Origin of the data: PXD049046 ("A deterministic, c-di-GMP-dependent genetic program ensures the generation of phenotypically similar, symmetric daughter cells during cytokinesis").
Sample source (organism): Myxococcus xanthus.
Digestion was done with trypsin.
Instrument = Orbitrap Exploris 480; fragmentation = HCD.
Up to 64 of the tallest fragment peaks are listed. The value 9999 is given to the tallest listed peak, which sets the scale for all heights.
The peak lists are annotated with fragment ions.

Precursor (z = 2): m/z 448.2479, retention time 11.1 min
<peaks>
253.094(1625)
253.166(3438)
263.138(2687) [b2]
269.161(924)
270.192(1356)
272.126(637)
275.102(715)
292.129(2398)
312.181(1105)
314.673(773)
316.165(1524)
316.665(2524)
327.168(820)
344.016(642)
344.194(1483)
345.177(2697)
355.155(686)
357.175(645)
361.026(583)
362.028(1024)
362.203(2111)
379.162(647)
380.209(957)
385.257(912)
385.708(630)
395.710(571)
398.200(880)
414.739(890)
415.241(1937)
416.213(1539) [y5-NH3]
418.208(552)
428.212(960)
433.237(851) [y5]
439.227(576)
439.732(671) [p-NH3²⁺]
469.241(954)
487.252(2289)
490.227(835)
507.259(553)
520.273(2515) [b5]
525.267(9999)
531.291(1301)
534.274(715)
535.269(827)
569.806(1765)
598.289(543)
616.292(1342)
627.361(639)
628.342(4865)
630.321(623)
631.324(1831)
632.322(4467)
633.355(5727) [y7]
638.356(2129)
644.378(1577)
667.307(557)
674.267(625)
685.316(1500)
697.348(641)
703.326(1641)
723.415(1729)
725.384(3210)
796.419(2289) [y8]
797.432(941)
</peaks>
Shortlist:
- VYLSGGTAK [0.99]
Molecular formula: C40H66N10O13
Theoretical neutral mass: 894.4811 Da
Mass error: +0.2 ppm
Bonds covered: 4 of 8
Probably co-isolated: SKAEAESLYQSK, charge 3, m/z 447.56; its peaks: 362.203 = y3, 487.252 = b5, 525.267 = y4, 616.292 = b6, 703.326 = b7, 725.384 = y6